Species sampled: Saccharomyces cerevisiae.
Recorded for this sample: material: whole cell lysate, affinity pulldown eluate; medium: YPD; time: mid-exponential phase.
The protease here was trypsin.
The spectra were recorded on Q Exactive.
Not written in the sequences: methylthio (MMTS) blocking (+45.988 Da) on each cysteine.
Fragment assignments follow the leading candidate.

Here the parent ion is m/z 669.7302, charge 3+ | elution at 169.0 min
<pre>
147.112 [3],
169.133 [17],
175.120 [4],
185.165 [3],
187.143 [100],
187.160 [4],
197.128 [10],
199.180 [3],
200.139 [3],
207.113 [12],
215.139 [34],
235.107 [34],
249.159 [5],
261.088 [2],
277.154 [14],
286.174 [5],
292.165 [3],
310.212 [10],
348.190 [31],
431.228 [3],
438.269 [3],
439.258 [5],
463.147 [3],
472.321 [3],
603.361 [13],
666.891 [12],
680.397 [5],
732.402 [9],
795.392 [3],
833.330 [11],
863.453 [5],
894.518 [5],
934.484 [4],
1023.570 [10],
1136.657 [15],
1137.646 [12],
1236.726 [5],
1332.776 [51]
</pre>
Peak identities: 147.112 y_1, 438.269 y_3, 680.397 y_5, 1023.570 y_8, 1136.657 y_9, 1332.776 y_11, 666.891 y_11(2+), 215.139 b_2, 286.174 b_3, 439.258 y_7-NH3(2+), 197.128 b_2-H2O, 431.228 b_4-H2O, 187.143 a_2, 207.113 internal AY-CO, 235.107 internal AY, 249.159 internal YL-CO, 277.154 internal YL, 292.165 internal YK, 310.212 internal IPV, 348.190 internal LAY
Top candidate: TLAYLIPVIETILEYKK
Probability correct: 99%
Could also be: none
PTMs: none; Formula: C97H159N19O26; Matched intensity: 77%; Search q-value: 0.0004; Organism: Saccharomyces cerevisiae; Precursor neutral mass: 2006.169 Da; Residues the ladder does not order: T1-L2, Y4-I6, P7-V8, E10-I12, L13-E14, Y15-K16